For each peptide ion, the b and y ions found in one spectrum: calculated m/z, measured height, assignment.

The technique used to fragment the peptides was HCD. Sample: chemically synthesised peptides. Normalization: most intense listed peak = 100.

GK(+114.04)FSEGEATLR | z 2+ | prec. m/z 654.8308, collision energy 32
<pre>
175.119:7 [y1]
288.203:2 [y2]
300.167:16 [b2]
389.251:5 [y3]
447.235:10 [b3]
460.288:8 [y4]
534.267:2 [b4]
589.330:4 [y5]
626.320:5 [y10^2+]
646.352:25 [y6]
663.310:1 [b5]
775.394:16 [y7]
862.427:56 [y8]
1009.495:100 [y9]
</pre>

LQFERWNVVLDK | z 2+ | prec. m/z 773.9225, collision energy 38
<pre>
147.113:70 [y1]
242.150:46 [b2]
262.140:100 [y2]
375.224:52 [y3]
389.218:4 [b3]
430.724:3 [b6^2+]
474.292:15 [y4]
487.746:27 [b7^2+]
537.280:12 [b8^2+]
573.361:2 [y5]
674.362:19 [b5]
687.404:3 [y6]
717.380:3 [y11^2+]
860.441:9 [b6]
873.483:2 [y7]
974.484:76 [b7]
1029.584:5 [y8]
1073.553:74 [b8]
1158.627:2 [y9]
1172.621:50 [b9]
1285.705:13 [b10]
1305.695:13 [y10]
1400.732:24 [b11]
</pre>

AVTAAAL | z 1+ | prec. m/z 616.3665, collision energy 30
<pre>
132.102:9 [y1]
171.113:15 [b2]
203.139:18 [y2]
272.160:3 [b3]
343.198:13 [b4]
414.235:100 [b5]
446.261:23 [y5]
485.272:77 [b6]
</pre>

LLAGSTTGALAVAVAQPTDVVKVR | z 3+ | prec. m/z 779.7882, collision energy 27
<pre>
175.119:6 [y1]
227.175:84 [b2]
274.187:3 [y2]
298.213:15 [b3]
355.234:6 [b4]
402.282:5 [y3]
442.266:4 [b5]
457.277:18 [y8^2+]
501.351:3 [y4]
521.306:2 [y9^2+]
543.314:2 [b6]
556.825:6 [y10^2+]
600.419:7 [y5]
606.359:4 [y11^2+]
641.878:8 [y12^2+]
644.361:1 [b7]
691.412:5 [y13^2+]
701.383:3 [b8]
715.446:3 [y6]
726.930:8 [y14^2+]
772.420:5 [b9]
783.472:10 [y15^2+]
816.494:3 [y7]
818.991:6 [y16^2+]
847.502:22 [y17^2+]
885.504:3 [b10]
898.025:22 [y18^2+]
913.547:77 [y8]
948.549:20 [y19^2+]
956.541:8 [b11]
992.065:13 [y20^2+]
1020.576:40 [y21^2+]
1041.605:23 [y9]
1055.609:4 [b12]
1056.095:100 [y22^2+]
1112.642:41 [y10]
1126.647:6 [b13]
1211.711:15 [y11]
1282.748:25 [y12]
1381.816:10 [y13]
1452.853:8 [y14]
1565.937:3 [y15]
</pre>

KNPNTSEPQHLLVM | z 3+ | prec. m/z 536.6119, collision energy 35
<pre>
150.058:100 [y1]
243.145:13 [b2]
249.127:20 [y2]
278.148:2 [b5^2+]
419.236:2 [y7^2+]
454.241:4 [b4]
555.289:6 [b5]
567.270:54 [b10^2+]
612.354:2 [y5]
623.812:41 [b11^2+]
642.321:3 [b6]
680.354:19 [b12^2+]
729.889:3 [b13^2+]
771.363:5 [b7]
837.465:4 [y7]
996.474:9 [b9]
</pre>

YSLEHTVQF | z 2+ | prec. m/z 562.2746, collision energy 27
<pre>
166.086:100 [y1]
251.103:44 [b2]
294.145:38 [y2]
364.187:1 [b3]
366.172:10 [b6^2+]
393.213:4 [y3]
415.706:11 [b7^2+]
437.227:2 [y7^2+]
479.735:35 [b8^2+]
493.229:3 [b4]
630.288:15 [b5]
631.320:10 [y5]
731.336:30 [b6]
760.362:10 [y6]
830.404:68 [b7]
873.446:34 [y7]
958.463:65 [b8]
960.479:31 [y8]
</pre>

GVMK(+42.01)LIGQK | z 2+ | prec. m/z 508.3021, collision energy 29
<pre>
147.113:15 [y1]
157.097:26 [b2]
275.171:5 [y2]
288.138:5 [b3]
332.193:54 [y3]
364.737:5 [y6^2+]
430.257:84 [y7^2+]
445.277:36 [y4]
458.243:12 [b4]
479.791:3 [y8^2+]
558.361:61 [y5]
571.327:14 [b5]
684.411:5 [b6]
728.466:61 [y6]
741.433:1 [b7]
859.507:100 [y7]
869.491:2 [b8]
</pre>

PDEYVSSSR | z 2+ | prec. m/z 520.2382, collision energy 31
<pre>
175.119:15 [y1]
213.087:54 [b2]
262.151:3 [y2]
342.130:47 [b3]
349.183:7 [y3]
436.215:58 [y4]
505.193:20 [b4]
535.283:59 [y5]
604.261:3 [b5]
698.347:55 [y6]
827.389:71 [y7]
942.416:100 [y8]
</pre>

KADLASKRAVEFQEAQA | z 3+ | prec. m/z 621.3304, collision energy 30
<pre>
200.139:4 [b2]
218.114:29 [y2]
289.151:5 [y3]
315.166:8 [b3]
428.250:5 [b4]
435.761:1 [b8^2+]
471.280:2 [b9^2+]
499.287:5 [b5]
520.814:8 [b10^2+]
585.336:16 [b11^2+]
586.320:8 [b6]
658.870:25 [b12^2+]
722.899:57 [b13^2+]
774.412:5 [y14^2+]
787.420:100 [b14^2+]
822.939:99 [b15^2+]
867.444:1 [y16^2+]
886.968:9 [b16^2+]
1040.621:2 [b10]
1169.664:2 [b11]
1316.732:2 [b12]
</pre>

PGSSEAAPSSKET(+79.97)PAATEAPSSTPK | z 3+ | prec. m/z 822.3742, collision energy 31
<pre>
147.113:10 [y1]
155.081:28 [b2]
242.114:30 [b3]
244.166:56 [y2]
329.146:9 [b4]
458.188:33 [b5]
529.225:33 [b6]
578.796:37 [y12^2+]
600.262:61 [b7]
616.330:50 [y6]
687.367:27 [y7]
917.457:42 [y9]
925.396:9 [b19^2+]
933.430:100 [y18^2+]
968.949:22 [y19^2+]
988.495:38 [y10]
1004.467:30 [y20^2+]
1112.505:12 [y22^2+]
1156.584:100 [y12]
1184.531:17 [y24^2+]
</pre>